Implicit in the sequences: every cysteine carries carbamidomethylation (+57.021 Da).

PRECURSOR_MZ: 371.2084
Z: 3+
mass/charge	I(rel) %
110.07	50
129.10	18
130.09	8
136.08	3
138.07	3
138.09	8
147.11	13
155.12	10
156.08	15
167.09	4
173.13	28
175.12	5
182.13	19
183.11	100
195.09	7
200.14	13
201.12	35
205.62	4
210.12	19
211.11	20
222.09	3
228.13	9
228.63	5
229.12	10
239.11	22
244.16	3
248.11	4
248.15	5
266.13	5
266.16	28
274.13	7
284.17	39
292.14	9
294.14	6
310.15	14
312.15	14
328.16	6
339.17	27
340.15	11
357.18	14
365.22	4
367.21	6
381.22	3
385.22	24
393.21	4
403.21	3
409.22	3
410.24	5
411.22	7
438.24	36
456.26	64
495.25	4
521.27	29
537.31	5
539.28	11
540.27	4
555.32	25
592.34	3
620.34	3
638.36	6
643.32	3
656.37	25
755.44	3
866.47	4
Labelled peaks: {"y1+": 147.11, "y2+": 284.17, "y3+": 385.22, "y4+": 456.26, "y4++": 228.63, "y5+": 555.32, "y7+": 755.44, "b2+": 228.13, "b3+": 357.18, "y1-H2O+": 129.10, "y1-NH3+": 130.09, "y2-H2O+": 266.16, "y3-H2O+": 367.21, "y5-H2O+": 537.31, "y8-H2O+": 866.47, "b2-H2O+": 210.12, "b2-NH3+": 211.11, "b3-H2O+": 339.17, "b3-NH3+": 340.15, "b5-H2O+": 539.28, "a2+": 200.14, "internal VT-CO": 173.13, "internal VT-H2O": 183.11, "internal VT": 201.12, "internal VE": 229.12, "internal TH": 239.11, "internal ATH-H2O": 292.14, "internal ATH": 310.15, "internal VATH": 409.22, "imm H": 110.07}
Peptide: QVEVTVATHK
Confidence: confident
PTMs: none; Elemental formula: C48H82N14O16; Backbone bonds with an ion: 7 of 9; From protein: Extended synaptotagmin-1 isoform X1 (LOC118262409, A0A9R0EFH1); Location: 774-783; Order taken from the database: Q1-V2, V4-T5

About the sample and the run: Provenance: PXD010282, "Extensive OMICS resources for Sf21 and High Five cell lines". Organisms in this study: Spodoptera frugiperda and Trichoplusia ni. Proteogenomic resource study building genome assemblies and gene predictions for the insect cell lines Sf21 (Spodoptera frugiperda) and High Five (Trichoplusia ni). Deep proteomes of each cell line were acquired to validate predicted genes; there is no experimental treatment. Sample conditions: strain: Sf21; material: cells; extract: tryptic peptides, high pH reversed-phase prefractionated; method: MaxQuant Andromeda peak list, HCD FTMS. The digestion used trypsin. Charge deconvolution was applied to those fragments whose charge was readable.